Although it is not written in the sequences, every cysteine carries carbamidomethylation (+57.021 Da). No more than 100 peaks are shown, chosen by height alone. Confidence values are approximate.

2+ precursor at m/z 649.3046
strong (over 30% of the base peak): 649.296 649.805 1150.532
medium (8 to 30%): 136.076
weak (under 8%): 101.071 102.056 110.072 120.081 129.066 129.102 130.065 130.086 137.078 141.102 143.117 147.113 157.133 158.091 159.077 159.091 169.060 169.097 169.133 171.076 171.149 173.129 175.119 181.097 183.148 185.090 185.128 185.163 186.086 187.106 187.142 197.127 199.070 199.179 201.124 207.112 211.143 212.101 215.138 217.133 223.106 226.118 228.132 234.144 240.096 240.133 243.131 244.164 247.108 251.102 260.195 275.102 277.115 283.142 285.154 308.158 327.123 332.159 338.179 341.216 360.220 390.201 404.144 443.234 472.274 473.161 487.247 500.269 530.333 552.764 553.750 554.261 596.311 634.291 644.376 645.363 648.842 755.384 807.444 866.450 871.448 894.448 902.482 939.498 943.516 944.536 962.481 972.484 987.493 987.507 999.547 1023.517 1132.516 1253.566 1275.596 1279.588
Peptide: (pyro)-QYESYNGINVK
Certainty: 0.99
Elemental formula: C58H84N14O20
Mass error: -3.1 ppm
Intensity explained: 15%
Backbone bonds with an ion: 7 of 10
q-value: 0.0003
Taxon: Sordaria macrospora
Neutral mass: 1296.595 Da
Explained peaks:
  147.11 y1 +K
  360.22 y3 +NV
  530.33 y5 +GI
  644.38 y6 +N
  807.44 y7 +Y
  1023.52 y9 +ES
  275.10 b2 +(pyro)-QY
  404.14 b3 +E
  129.10 y1-18
  130.09 y1-17
  473.16 b4-18
  247.11 a2
  101.07 immonium Q
  102.06 immonium E
  136.08 immonium Y
  137.08 immonium Y M+1

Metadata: Organism: Sordaria macrospora. Proteins were digested with trypsin. Spectra were acquired on Q Exactive HF. The peak lists were processed by MaxQuant, which moves fragments of known charge to their 1+ m/z.